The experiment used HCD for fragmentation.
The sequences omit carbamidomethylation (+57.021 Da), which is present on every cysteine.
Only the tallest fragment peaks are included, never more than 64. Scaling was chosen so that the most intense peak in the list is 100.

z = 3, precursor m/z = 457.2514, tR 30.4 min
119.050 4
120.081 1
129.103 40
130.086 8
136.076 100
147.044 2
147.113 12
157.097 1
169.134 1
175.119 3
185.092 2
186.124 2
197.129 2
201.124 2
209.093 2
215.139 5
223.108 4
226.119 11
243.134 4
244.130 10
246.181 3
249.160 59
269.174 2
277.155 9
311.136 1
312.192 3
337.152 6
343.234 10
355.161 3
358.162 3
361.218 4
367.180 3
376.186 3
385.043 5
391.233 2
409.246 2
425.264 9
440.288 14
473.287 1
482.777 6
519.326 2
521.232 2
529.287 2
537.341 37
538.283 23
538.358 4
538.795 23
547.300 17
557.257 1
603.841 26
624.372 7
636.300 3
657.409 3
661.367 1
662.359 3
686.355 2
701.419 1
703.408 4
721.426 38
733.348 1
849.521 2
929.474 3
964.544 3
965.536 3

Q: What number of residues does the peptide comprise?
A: Length: 12 residues.

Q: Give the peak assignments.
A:
136.08  imm. Y
249.16  a2
129.10  y1-18
721.43  y7
537.34  y5
603.84  y11^2
547.30  y10^2
440.29  y4
147.11  y1
244.13  int DK
343.23  y3
425.26  y8^2
277.16  b2
130.09  y1-17
624.37  y6
482.78  y9^2
215.14  int LE-28
243.13  int LE
361.22  y7^2
703.41  y7-18
964.54  y9
358.16  int LED
246.18  y2
269.17  y5^2
185.09  int PS
197.13  int PV
391.23  int PPPV
849.52  y8
169.13  int PV-28
157.10  int PS-28

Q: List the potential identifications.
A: YLEDKPSPPPVK (0.99)

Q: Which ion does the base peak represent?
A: The annotation at m/z 136.076 is imm. Y, which stands for the immonium ion of tyrosine.